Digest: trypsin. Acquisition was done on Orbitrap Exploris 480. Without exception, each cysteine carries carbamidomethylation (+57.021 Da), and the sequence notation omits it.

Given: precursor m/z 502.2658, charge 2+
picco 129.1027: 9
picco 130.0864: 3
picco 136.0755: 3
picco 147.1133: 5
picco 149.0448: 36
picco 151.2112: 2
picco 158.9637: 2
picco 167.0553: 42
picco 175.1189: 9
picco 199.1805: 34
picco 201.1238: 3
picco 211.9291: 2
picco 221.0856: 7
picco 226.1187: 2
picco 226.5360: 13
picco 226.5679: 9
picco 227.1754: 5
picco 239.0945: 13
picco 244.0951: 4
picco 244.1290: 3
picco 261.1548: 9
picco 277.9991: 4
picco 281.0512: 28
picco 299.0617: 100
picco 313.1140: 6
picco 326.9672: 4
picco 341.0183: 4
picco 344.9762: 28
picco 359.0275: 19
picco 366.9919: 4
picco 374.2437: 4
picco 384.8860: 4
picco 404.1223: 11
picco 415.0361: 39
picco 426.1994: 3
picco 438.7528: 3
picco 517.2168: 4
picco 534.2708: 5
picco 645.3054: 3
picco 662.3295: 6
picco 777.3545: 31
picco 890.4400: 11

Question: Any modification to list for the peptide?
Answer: No reportable modification.

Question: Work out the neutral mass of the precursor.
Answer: First m/z − 1.00728, then × 2: 1002.517 Da.

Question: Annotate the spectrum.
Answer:
m/z 129.1027: y1-H2O
m/z 130.0864: y1-NH3
m/z 147.1133: y1
m/z 199.1805: a2
m/z 227.1754: b2
m/z 244.1290: y2-NH3
m/z 261.1548: y2
m/z 374.2437: y3
m/z 404.1223: int. DQC
m/z 534.2708: y4
m/z 645.3054: y5-NH3
m/z 662.3295: y5
m/z 777.3545: y6
m/z 890.4400: y7

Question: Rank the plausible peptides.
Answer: IIDQCLNK, 99%

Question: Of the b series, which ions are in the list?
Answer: b2.

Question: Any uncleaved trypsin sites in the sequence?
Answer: Zero missed sites.

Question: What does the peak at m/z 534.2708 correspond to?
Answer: The ion y4 accounts for m/z 534.2708: the last 4 residues (CLNK), charge 1+.